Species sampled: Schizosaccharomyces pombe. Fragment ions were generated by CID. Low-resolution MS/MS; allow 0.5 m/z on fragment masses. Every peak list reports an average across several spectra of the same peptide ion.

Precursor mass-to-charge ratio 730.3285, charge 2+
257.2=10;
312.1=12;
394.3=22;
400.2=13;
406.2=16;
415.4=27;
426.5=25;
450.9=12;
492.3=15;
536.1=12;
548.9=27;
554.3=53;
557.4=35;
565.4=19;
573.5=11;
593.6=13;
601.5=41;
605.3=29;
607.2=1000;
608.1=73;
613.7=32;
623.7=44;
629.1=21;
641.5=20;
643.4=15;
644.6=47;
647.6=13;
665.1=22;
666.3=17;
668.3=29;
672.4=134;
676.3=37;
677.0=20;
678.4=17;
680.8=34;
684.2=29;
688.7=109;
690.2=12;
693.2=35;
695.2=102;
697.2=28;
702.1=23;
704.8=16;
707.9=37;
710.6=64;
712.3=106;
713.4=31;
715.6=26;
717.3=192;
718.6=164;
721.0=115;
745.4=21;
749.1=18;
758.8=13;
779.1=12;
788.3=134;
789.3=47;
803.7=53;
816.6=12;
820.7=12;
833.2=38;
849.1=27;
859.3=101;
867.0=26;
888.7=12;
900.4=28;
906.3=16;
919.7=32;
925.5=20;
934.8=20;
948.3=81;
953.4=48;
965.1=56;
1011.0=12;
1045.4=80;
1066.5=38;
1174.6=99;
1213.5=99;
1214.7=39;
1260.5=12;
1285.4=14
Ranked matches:
- VFPAWAAYC[+57.0215]C[+57.0215]SK, 99%
Modified residues: carbamidomethylation on C9 and carbamidomethylation on C10
Formula: C67H94N16O17S2
Monoisotopic mass: 1458.6424 Da
Cleavages seen: 8 of 11
From protein: Uncharacterized oxidoreductase C30D10.05c (SPBC30D10.05c, O14351)
Residues: 143-154
Taxon: Schizosaccharomyces pombe
Assigned peaks:
394.3	y3
554.3	y4
717.3	y5
788.3	y6
859.3	y7
1045.4	y8
1213.5	y10
607.2	y10²⁺
680.8	y11²⁺
672.4	b6
1066.5	b9
789.3	y6 M+1
1214.7	y10 M+1